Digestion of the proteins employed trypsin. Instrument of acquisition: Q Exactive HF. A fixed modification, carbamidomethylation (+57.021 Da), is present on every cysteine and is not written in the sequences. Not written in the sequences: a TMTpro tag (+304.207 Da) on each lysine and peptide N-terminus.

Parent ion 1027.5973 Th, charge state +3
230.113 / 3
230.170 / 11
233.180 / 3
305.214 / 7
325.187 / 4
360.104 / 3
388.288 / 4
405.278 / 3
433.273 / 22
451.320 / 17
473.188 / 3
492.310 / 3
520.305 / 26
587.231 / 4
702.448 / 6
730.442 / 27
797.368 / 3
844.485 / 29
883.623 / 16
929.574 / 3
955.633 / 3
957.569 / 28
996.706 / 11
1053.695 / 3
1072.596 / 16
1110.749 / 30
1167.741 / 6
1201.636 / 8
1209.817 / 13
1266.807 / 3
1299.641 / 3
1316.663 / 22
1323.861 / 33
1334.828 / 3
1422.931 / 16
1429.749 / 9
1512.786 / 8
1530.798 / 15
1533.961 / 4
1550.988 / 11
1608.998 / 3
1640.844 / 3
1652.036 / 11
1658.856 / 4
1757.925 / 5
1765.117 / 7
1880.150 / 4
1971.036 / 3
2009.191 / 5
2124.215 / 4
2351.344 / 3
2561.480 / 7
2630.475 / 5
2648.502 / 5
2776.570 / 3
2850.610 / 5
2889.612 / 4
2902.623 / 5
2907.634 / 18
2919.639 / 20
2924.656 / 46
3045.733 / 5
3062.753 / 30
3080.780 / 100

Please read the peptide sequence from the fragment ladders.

The uncharged mass of the precursor at m/z 1027.5973 (3+) is 3079.770 Da.

y series, C-terminal end first, starting from the mass of water plus a proton (19.018):
y1 451.320: +432.302 = K(+304.21)
y2 883.623: +432.303 = K(+304.21)
y3 996.706: +113.083 = L/I
y4 1110.749: +114.043 = N
y5 1209.817: +99.068 = V
y6 1323.861: +114.044 = N
y7 1422.931: +99.070 = V
y8 1550.988: +128.057 = Q
y9 1652.036: +101.048 = T
y10 1765.117: +113.081 = L/I
y11 1880.150: +115.033 = D
y12 2009.191: +129.041 = E
y13 2124.215: +115.024 = D
y15 2351.344: +227.129 = a gap that fits A + R, or L/I + N, or Q + V (order open)
y17 2561.480: +210.136 = a gap that fits L/I + P (order open)
y18 2648.502: +87.022 = S
From the last y ion to the whole peptide (MH+): 432.28 = Q with the terminal +304.21

Beginning at a proton (1.007), read the b ions from the N-terminus:
b1 433.273: +432.266 = Q with the terminal +304.21
b2 520.305: +87.032 = S
b4 730.442: +210.137 = a gap that fits L/I + P (order open)
b5 844.485: +114.043 = N
b6 957.569: +113.084 = L/I
b7 1072.596: +115.027 = D
b8 1201.636: +129.040 = E
b9 1316.663: +115.027 = D
b10 1429.749: +113.086 = L/I
b11 1530.798: +101.049 = T
b12 1658.856: +128.058 = Q
b13 1757.925: +99.069 = V
b15 1971.036: +213.111 = a gap that fits G + R, or N + V (order open)
b ion 2630.475: +659.439 = a gap of unknown composition
From the end of the b ladder to the whole peptide (MH+, less water): 432.29 = K(+304.21)

From these steps alone: QS{210.137}NLDEDLTQVNVNLKK. Leu and Ile weigh the same, so both are written L.

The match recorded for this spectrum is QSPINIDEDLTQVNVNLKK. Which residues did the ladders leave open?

210.137: PI, 210.137 by calculation
The whole peptide comes to 3079.770 Da, against 3079.770 measured.

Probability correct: 0.99
Peak assignments:
  451.320 y1 +K
  883.623 y2 +K
  996.706 y3 +L
  1110.749 y4 +N
  1209.817 y5 +V
  1323.861 y6 +N
  1422.931 y7 +V
  1550.988 y8 +Q
  1652.036 y9 +T
  1765.117 y10 +L
  1880.150 y11 +D
  2009.191 y12 +E
  2124.215 y13 +D
  2351.344 y15 +NI
  2561.480 y17 +PI
  2648.502 y18 +S
  433.273 b1 +Q
  520.305 b2 +S
  730.442 b4 +PI
  844.485 b5 +N
  957.569 b6 +I
  1072.596 b7 +D
  1201.636 b8 +E
  1316.663 b9 +D
  1429.749 b10 +L
  1530.798 b11 +T
  1658.856 b12 +Q
  1757.925 b13 +V
  1971.036 b15 +NV
  2630.475 b18 +NLK
  1533.961 y8-NH3
  1299.641 b9-NH3
  1512.786 b11-H2O
  1640.844 b12-H2O
  405.278 a1
  492.310 a2
  702.448 a4
  929.574 a6
  3080.780 p
  230.113 internal TQ
  325.187 internal PIN
  360.104 internal DED
  473.188 internal IDED
  305.214 tag ion